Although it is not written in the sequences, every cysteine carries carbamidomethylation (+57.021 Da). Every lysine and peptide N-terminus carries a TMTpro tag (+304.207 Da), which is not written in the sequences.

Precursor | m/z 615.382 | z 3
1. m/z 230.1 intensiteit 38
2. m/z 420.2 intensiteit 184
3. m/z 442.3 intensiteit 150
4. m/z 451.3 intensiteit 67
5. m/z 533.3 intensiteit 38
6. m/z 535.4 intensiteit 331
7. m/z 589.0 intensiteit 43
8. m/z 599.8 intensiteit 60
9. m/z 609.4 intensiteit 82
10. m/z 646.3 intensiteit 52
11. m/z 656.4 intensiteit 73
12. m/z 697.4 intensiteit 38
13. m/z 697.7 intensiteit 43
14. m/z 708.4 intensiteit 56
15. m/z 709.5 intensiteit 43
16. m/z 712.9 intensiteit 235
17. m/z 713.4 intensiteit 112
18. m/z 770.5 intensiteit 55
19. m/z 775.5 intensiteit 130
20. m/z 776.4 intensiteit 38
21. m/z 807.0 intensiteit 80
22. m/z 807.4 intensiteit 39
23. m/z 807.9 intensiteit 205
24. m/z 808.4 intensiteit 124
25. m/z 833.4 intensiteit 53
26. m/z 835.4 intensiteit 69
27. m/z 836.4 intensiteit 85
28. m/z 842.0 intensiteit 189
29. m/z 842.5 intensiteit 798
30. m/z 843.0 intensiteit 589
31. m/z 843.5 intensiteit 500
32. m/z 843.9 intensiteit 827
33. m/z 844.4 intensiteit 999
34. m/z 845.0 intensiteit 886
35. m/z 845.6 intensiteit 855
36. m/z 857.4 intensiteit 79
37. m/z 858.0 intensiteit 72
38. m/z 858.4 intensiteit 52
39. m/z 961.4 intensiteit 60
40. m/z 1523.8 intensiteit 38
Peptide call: DLLEGEKK
Probability: 90%
Close rivals: none
Formula: C64[13C]21H145N13[15N]6O24
Bond coverage: 6 of 7
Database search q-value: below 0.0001
Order not fixed by the main ion series: G5-E6
Peak assignments:
1. m/z 230.1 intensiteit 38 "unassigned"
2. m/z 420.2 intensiteit 184 "b1"
3. m/z 442.3 intensiteit 150 "y2 2+"
4. m/z 451.3 intensiteit 67 "y1"
5. m/z 533.3 intensiteit 38 "b2"
6. m/z 535.4 intensiteit 331 "y4 2+"
7. m/z 589.0 intensiteit 43 "unassigned"
8. m/z 599.8 intensiteit 60 "y5 2+"
9. m/z 609.4 intensiteit 82 "precursor-H2O 3+"
10. m/z 646.3 intensiteit 52 "b3"
11. m/z 656.4 intensiteit 73 "y6 2+"
12. m/z 697.4 intensiteit 38 "unassigned"
13. m/z 697.7 intensiteit 43 "b7 2+"
14. m/z 708.4 intensiteit 56 "unassigned"
15. m/z 709.5 intensiteit 43 "unassigned"
16. m/z 712.9 intensiteit 235 "y7 2+"
17. m/z 713.4 intensiteit 112 "unassigned"
18. m/z 770.5 intensiteit 55 "unassigned"
19. m/z 775.5 intensiteit 130 "b4"
20. m/z 776.4 intensiteit 38 "b4 iso1"
21. m/z 807.0 intensiteit 80 "unassigned"
22. m/z 807.4 intensiteit 39 "unassigned"
23. m/z 807.9 intensiteit 205 "unassigned"
24. m/z 808.4 intensiteit 124 "unassigned"
25. m/z 833.4 intensiteit 53 "unassigned"
26. m/z 835.4 intensiteit 69 "unassigned"
27. m/z 836.4 intensiteit 85 "unassigned"
28. m/z 842.0 intensiteit 189 "unassigned"
29. m/z 842.5 intensiteit 798 "unassigned"
30. m/z 843.0 intensiteit 589 "unassigned"
31. m/z 843.5 intensiteit 500 "unassigned"
32. m/z 843.9 intensiteit 827 "unassigned"
33. m/z 844.4 intensiteit 999 "unassigned"
34. m/z 845.0 intensiteit 886 "unassigned"
35. m/z 845.6 intensiteit 855 "unassigned"
36. m/z 857.4 intensiteit 79 "unassigned"
37. m/z 858.0 intensiteit 72 "unassigned"
38. m/z 858.4 intensiteit 52 "unassigned"
39. m/z 961.4 intensiteit 60 "b6"
40. m/z 1523.8 intensiteit 38 "unassigned"

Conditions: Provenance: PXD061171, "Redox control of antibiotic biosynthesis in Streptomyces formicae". The sample material stems from Streptomyces formicae. Recorded for this sample: material: whole-cell biomass; medium: SFM agar; time: 5 days growth. Proteins were subjected to digestion with trypsin. Fragmentation: CID; instrument: Orbitrap Eclipse. The fragment scans are low resolution (about ±0.5 m/z).